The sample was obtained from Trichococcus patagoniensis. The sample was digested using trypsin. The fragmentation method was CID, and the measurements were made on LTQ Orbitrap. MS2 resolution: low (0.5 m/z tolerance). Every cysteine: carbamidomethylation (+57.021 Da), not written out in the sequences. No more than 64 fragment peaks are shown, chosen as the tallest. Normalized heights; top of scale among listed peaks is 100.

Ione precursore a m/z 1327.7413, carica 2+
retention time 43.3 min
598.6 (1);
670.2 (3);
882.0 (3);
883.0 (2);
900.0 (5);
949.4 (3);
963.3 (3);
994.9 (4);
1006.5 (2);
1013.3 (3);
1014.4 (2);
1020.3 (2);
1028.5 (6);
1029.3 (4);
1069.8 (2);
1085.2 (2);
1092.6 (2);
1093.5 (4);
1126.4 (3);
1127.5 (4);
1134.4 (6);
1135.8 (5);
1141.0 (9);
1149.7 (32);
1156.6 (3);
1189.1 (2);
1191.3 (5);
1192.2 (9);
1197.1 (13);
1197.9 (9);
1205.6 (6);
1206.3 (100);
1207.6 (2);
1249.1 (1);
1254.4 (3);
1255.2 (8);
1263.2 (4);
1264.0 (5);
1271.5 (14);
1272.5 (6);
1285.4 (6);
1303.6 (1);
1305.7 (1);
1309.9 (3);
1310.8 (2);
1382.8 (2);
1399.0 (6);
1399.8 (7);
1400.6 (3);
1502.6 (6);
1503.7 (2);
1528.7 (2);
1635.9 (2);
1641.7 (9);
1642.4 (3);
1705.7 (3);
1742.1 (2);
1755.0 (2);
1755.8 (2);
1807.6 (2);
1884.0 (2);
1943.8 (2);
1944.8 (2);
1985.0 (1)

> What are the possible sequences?
ASDVLAITEILEKHNATHIQIIPK, confident, 99%

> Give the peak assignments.
670.2 → b7
949.4 → y8
1013.3 → b10
1014.4 → b10 iso1
1126.4 → b11
1134.4 → y10
1149.7 → b21++
1197.1 → b22-H2O++
1206.3 → b22++
1271.5 → y11
1272.5 → y11 iso1
1399.8 → y12
1400.6 → y12 iso1
1502.6 → b14-H2O
1528.7 → y13
1641.7 → y14
1705.7 → b16
1884.0 → y16
1943.8 → b18
1944.8 → b18 iso1

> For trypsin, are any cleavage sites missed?
missed=1; after K13.